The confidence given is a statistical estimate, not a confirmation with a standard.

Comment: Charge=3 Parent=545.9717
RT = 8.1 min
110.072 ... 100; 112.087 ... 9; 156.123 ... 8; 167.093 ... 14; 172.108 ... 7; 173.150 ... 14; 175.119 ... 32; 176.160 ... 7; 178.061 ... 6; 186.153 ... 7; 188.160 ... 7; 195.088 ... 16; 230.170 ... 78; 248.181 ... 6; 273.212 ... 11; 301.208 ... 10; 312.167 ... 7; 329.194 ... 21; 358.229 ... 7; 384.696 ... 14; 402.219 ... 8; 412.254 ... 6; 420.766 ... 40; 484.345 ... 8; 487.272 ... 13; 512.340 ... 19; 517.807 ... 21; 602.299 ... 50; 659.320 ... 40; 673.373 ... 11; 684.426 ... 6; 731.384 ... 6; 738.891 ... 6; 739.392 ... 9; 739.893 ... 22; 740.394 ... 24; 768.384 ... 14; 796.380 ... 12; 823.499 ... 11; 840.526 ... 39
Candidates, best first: {"[+229.1629]-AGEDGHPGK[+229.1629]PGR": "confident, 99%"}
Monoisotopic mass: 1634.8894 Da
Precursor mass error: +2.3 ppm
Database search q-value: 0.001
Protein match: Collagen alpha-2(I) chain (COL1A2, P08123)
Residues: 141-152
Taxon: Homo sapiens
Stretches of unproven order: P7-K9, P10-G11
Peak labels: imm(H) = 110.072; intact tag = 230.170; b4 = 602.299; y6(2+) = 420.766; b5 = 659.320; y6 = 840.526; y1 = 175.119; y8(2+) = 517.807; y3 = 329.194; int(PGK[+229.1629]) = 512.340; int(GH) = 195.088; int(GH-CO) = 167.093; a6 = 768.384; b3 = 487.272; b6 = 796.380; a1 = 273.212; y6-NH3 = 823.499; b1 = 301.208; imm(R-NH3) = 112.087; b2 = 358.229; y3-NH3 = 312.167; y6-NH3(2+) = 412.254

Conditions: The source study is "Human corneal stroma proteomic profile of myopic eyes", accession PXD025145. The sample originates from Homo sapiens. Sample details: run type: fraction series; material: corneal stroma tissue (surgical lenticule); clinical group: myopia; tmt channels: low myopia (3 pools) and high myopia (3 pools); fraction: fraction 5. Digested with trypsin. The instrument in this experiment was Q Exactive; ions were fragmented by HCD.